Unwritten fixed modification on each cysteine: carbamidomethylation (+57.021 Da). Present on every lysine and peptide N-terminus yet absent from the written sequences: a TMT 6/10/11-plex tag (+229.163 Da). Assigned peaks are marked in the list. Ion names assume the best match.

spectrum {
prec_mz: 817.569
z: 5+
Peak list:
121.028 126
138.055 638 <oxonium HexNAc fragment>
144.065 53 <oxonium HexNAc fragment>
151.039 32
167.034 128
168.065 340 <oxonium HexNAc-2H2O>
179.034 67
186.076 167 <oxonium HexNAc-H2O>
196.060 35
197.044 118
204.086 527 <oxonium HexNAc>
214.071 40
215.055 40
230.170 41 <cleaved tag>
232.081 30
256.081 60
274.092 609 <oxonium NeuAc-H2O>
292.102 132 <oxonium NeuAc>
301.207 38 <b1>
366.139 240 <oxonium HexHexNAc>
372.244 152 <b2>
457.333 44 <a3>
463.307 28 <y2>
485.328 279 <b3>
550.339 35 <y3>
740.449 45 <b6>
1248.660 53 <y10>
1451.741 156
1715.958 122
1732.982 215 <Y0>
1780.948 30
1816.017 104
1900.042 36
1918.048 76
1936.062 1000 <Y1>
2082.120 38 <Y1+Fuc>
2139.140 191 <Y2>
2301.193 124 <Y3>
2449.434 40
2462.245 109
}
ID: AAIPSALDTN[Glycan:HexNAc4Hex5Fuc1NeuAc2]SSK
ID confidence: probable, 90%
Competing matches: n/a
Mods: an N-glycan of composition HexNAc4Hex5Fuc1NeuAc2 on N10
Elemental formula: C159[13C]8H277N23[15N]2O90
Share of listed intensity explained: 79%
Protein match: Galectin-3-binding protein (LGALS3BP, Q08380)
Organism: Homo sapiens
Order not fixed by the main ion series: P4-A6, L7-N10, S12-K13

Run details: Source organism: Homo sapiens. Urea lysis, reduction/alkylation, trypsin digestion, TMT 10-plex labelling, high-pH reversed-phase fractionation (24 global, 12 Fe3+-IMAC phospho fractions), nano C18 LC on Q Exactive, data-dependent HCD top 12. The proteins had been digested by trypsin. The measurements were made on Q Exactive. Charge deconvolution was applied to those fragments whose charge was readable.